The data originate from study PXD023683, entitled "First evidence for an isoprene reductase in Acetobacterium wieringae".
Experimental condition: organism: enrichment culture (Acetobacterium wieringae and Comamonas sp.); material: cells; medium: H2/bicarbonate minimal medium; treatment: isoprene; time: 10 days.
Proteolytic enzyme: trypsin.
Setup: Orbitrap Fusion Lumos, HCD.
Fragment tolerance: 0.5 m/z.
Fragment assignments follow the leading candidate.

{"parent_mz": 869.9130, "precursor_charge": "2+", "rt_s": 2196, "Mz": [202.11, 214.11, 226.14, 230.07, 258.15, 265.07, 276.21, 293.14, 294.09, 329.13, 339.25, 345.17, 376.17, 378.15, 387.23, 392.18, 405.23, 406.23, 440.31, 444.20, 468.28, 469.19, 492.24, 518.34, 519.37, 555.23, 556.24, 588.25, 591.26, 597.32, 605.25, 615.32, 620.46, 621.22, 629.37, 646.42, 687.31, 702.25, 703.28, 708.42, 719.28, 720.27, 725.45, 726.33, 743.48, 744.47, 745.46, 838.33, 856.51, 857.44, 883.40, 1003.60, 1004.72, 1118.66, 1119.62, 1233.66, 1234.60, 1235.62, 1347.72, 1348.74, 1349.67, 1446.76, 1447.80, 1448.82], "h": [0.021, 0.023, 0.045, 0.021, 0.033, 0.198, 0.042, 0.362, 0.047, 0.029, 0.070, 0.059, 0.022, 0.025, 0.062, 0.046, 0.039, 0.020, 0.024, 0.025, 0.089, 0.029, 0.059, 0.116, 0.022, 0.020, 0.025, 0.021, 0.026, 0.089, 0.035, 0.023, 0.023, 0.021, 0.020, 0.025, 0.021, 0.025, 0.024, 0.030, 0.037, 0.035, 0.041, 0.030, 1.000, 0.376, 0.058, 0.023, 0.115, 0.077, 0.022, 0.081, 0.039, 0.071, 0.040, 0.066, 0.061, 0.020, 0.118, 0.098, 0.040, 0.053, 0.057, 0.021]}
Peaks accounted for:
276.21	y2
405.23	y3
518.34	y4
646.42	y5
743.48	y6
856.51	y7
1003.60	y8
1118.66	y9
1233.66	y10
1347.72	y11
293.14	b2
392.18	b3
883.40	b7
258.15	y2-H2O
387.23	y3-H2O
629.37	y5-NH3
725.45	y6-H2O
719.28	b6-NH3
265.07	a2
708.42	a6
519.37	y4 iso1
744.47	y6 iso1
857.44	y7 iso1
1004.72	y8 iso1
1119.62	y9 iso1
1234.60	y10 iso1
1348.74	y11 iso1
Top hit: YEVNDDFIPQLEEK
Estimated confidence: 0.99
Other contenders: none close
Modified residues: none
Formula: C78H115N17O28
Calculated monoisotopic mass: 1737.8097 Da
Precursor mass error: +1.0 ppm
Bonds covered: 11 of 13
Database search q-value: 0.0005
Precursor neutral mass: 1737.811 Da
Order not fixed by the main ion series: Y1-E2, E13-K14